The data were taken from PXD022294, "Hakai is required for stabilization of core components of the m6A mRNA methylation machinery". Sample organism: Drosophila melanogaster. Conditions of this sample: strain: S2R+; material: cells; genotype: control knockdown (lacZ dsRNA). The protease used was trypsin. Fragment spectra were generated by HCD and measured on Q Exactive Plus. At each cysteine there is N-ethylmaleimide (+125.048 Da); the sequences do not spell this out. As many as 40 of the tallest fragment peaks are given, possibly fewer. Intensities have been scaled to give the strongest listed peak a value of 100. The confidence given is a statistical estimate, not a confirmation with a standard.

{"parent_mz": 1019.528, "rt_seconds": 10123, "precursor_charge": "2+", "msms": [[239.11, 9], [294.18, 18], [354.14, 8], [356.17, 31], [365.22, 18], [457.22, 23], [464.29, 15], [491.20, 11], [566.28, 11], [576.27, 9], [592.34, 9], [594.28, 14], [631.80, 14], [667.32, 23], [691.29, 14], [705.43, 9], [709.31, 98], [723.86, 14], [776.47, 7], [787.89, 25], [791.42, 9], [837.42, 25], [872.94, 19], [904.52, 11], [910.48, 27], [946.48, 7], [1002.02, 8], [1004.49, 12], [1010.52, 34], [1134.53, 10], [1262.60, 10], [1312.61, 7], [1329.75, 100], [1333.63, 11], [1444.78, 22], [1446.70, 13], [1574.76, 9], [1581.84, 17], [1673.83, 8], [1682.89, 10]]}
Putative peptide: FAHTHDPGSALGAALQVAFK
Confidence in the match: 99%
Modifications: none
Chemical formula: C93H140N26O26
Intensity explained: 96%
Bond coverage: 13 of 19
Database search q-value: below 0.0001
Source protein: Secretory 24AB, isoform A (Sec24AB, A1Z813)
Precursor neutral mass: 2037.041 Da
Annotation: y2 at 294.18; y3 at 365.22; y4 at 464.29; y5 at 592.34; y6 at 705.43; y7 at 776.47; y9 at 904.52; y14 at 1329.75; y15 at 1444.78; y16 at 1581.84; y16++ at 791.42; y17 at 1682.89; y18++ at 910.48; b3 at 356.17; b4 at 457.22; b5 at 594.28; b6 at 709.31; b11 at 1134.53; b13 at 1262.60; b13++ at 631.80; b14 at 1333.63; b14++ at 667.32; b15 at 1446.70; b15++ at 723.86; b16 at 1574.76; b16++ at 787.89; b17 at 1673.83; b17++ at 837.42; b18++ at 872.94; b19++ at 946.48; b5-H2O at 576.27; b6-H2O at 691.29; a5 at 566.28; parent-H2O++ at 1010.52; HT internal at 239.11; THD internal at 354.14; HTHD internal at 491.20